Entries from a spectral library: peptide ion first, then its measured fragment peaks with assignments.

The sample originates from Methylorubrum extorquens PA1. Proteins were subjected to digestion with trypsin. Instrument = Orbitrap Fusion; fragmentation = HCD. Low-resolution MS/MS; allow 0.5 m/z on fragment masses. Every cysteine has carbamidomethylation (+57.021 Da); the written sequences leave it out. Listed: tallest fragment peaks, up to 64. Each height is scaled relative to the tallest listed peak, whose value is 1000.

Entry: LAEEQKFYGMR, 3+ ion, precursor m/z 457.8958
120.20 : 271 = immonium F / 129.25 : 717
130.24 : 157 / 157.15 : 635 = a2+ or y1-H2O+
171.28 : 145 / 173.08 : 291
175.02 : 424 = y1+ / 185.21 : 490 = b2+
186.12 : 130 / 201.03 : 427
213.19 : 141 / 228.12 : 483
231.13 : 144 / 240.17 : 343
241.09 : 287 / 244.14 : 163
246.16 : 129 / 254.20 : 136
258.27 : 165 / 284.24 : 129
286.12 : 119 = b5++ or a3+ / 288.24 : 145 = y2-H2O+
317.10 : 462 / 327.13 : 256
328.32 : 250 / 329.31 : 170
351.11 : 143 / 363.14 : 329 = y3+
364.17 : 164 / 369.21 : 197
371.31 : 292 / 376.08 : 127
381.46 : 389 / 440.29 : 214
446.43 : 238 / 447.25 : 206
465.21 : 192 = y7++ / 489.39 : 603
490.40 : 138 / 494.21 : 140
496.18 : 129 / 521.21 : 377
526.38 : 687 = y4+ / 528.30 : 123
559.31 : 694 / 560.44 : 146
577.42 : 127 / 583.53 : 121
585.31 : 365 / 586.14 : 227
588.39 : 469 / 594.60 : 227 = y9++
605.41 : 119 / 613.21 : 151
630.02 : 1000 = y10++ / 673.41 : 750 = y5+
674.46 : 225 = y5+ M+1 / 687.55 : 390
688.44 : 299 / 729.41 : 129
786.67 : 195 / 801.59 : 395 = y6+
802.55 : 308 / 929.62 : 321 = y7+
ID confidence: very strong, 99%

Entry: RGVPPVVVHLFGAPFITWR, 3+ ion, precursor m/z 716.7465
110.26 : 168 = immonium H / 120.24 : 61 = immonium F
157.23 : 81 = b3++ or y1-H2O+ / 159.04 : 59 = immonium W
201.20 : 234 / 202.15 : 97
230.09 : 81 / 344.13 : 53
353.34 : 203 = b7++ / 457.41 : 148
458.48 : 53 / 462.26 : 52 = y3+
471.54 : 1000 = b9++ / 528.10 : 472 = b10++
567.32 : 50 / 601.58 : 79 = b11++
602.46 : 74 / 606.41 : 84 = b6+
624.51 : 47 / 625.31 : 57
629.76 : 99 = b12++ / 630.55 : 108
634.83 : 165 / 665.82 : 86 = b13++
673.46 : 103 / 705.48 : 352 = b7+
706.44 : 121 = b7+ M+1 / 723.18 : 77
724.03 : 60 / 730.32 : 52
738.67 : 52 / 739.87 : 61
774.65 : 67 / 776.67 : 141
777.59 : 96 / 795.76 : 89
796.62 : 88 / 804.56 : 519 = b8+
805.55 : 305 = b8+ M+1 / 806.62 : 80
819.52 : 234 = y6+ / 820.52 : 65 = y6+ M+1
851.64 : 60 / 856.25 : 49
860.67 : 65 / 890.68 : 50 = y7+
891.66 : 65 / 895.66 : 66
896.63 : 121 / 944.16 : 49
947.50 : 297 = y8+ / 948.48 : 155 = y8+ M+1
952.12 : 126 / 960.35 : 60
995.75 : 49 / 1094.73 : 309 = y9+
1095.63 : 303 / 1096.66 : 62
1133.74 : 58 / 1207.82 : 218 = y10+
1208.77 : 135 = y10+ M+1 / 1209.68 : 61
1344.81 : 75 = y11+ / 1345.93 : 76 = y11+ M+1
ID confidence: very strong, 99%